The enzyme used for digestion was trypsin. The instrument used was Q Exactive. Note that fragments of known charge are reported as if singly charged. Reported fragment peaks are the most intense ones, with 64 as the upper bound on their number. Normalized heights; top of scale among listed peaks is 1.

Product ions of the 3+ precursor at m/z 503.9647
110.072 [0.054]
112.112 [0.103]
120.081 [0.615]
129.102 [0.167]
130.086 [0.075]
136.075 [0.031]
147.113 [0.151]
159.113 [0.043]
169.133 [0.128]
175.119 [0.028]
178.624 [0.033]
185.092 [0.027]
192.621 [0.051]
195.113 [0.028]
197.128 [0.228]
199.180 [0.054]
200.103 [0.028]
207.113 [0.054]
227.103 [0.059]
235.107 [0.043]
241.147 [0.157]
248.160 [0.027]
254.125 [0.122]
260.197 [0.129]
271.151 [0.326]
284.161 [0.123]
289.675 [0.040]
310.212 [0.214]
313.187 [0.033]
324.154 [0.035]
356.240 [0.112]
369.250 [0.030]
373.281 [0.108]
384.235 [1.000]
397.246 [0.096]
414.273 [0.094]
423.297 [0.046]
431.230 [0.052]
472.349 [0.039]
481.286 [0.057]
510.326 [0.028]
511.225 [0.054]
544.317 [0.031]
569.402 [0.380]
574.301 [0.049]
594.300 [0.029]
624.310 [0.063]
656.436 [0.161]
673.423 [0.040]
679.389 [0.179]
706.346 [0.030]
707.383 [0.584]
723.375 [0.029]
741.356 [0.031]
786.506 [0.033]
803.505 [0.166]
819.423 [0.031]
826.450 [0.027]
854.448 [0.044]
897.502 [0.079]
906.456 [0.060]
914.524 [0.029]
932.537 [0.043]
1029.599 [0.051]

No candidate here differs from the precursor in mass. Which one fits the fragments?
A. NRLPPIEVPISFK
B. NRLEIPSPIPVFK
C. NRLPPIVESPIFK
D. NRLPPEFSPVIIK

D, NRLPPEFSPVIIK.

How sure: almost certain
Peak annotations: 120.081 (F immonium); 129.102 (y1-H2O); 130.086 (y1-NH3); 147.113 (y1); 169.133 (int(PV-CO)); 185.092 (int(SP)); 192.621 (b3++); 195.113 (int(PP)); 197.128 (int(PV)); 207.113 (int(FS-CO)); 227.103 (int(PE)); 235.107 (int(FS)); 241.147 (b4++); 254.125 (b2-NH3); 260.197 (y2); 271.151 (b2); 284.161 (int(SPV)); 289.675 (b5++); 310.212 (int(PVI)); 324.154 (int(PPE)); 356.240 (a3); 373.281 (y3); 384.235 (b3); 397.246 (int(SPVI)); 423.297 (int(PVII)); 431.230 (int(FSPV)); 472.349 (y4); 481.286 (b4); 569.402 (y5); 656.436 (y6); 679.389 (a6); 707.383 (b6); 803.505 (y7); 854.448 (b7); 932.537 (y8); 1029.599 (y9)